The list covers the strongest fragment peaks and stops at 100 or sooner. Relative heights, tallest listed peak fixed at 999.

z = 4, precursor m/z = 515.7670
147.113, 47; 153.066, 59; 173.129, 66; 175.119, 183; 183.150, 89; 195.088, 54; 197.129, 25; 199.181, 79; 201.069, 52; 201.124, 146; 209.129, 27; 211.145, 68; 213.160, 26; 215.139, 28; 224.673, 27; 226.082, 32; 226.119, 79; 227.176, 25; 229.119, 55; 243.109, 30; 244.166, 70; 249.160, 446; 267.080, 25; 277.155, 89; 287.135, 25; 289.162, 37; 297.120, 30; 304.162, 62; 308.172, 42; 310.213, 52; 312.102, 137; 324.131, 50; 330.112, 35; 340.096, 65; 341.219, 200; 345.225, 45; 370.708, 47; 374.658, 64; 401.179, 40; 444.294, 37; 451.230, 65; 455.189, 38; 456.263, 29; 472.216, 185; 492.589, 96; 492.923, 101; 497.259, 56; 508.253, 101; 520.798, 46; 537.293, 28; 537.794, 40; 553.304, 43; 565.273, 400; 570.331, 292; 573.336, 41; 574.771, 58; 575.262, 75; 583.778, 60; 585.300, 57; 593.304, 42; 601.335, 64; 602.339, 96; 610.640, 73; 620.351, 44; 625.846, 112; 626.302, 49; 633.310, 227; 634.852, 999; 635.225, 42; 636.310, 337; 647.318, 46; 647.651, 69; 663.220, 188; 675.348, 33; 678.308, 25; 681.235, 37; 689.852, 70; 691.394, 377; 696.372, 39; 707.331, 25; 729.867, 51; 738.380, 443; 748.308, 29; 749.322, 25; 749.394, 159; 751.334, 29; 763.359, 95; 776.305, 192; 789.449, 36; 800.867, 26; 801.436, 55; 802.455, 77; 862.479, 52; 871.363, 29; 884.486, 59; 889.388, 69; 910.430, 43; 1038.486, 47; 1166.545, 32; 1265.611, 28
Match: SAQNALPLVQQFHEAHNR
Confidence: firm, 99%
Modifications: none; Precursor error: +2.0 ppm; Share of listed intensity explained: 26%; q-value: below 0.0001; From protein: Short stop, isoform H (shot, A1Z9J3); Species: Drosophila melanogaster
Fragment ions:
y1: 175.119
y2: 289.162
y4: 497.259
y5: 626.302
y6: 763.359
y7: 910.430
y8: 1038.486
y9: 1166.545
y9++: 583.778
y10: 1265.611
y10++: 633.310
y11++: 689.852
y12++: 738.380
y12+++: 492.589
b3: 287.135
b4: 401.179
b5: 472.216
b6: 585.300
y9-H2O++: 574.771
y9-NH3++: 575.262
y12-NH3++: 729.867
b5-NH3: 455.189
int(PLV): 310.213
int(LVQ): 341.219
y12+++ M+1: 492.923
Likely interfering peptide: YLEVRPVDEVAVR, 3+, precursor 515.62. Ions: b2 277.155, y3 345.225, y4 444.294, y5 573.336, y8 884.486

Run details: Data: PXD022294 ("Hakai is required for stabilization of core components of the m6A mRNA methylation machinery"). This sample is of Drosophila melanogaster origin. Sample details: strain: S2R+; material: cells; genotype: control knockdown (lacZ dsRNA). The proteins underwent trypsin digestion. Note that the data were acquired on Q Exactive Plus with HCD fragmentation.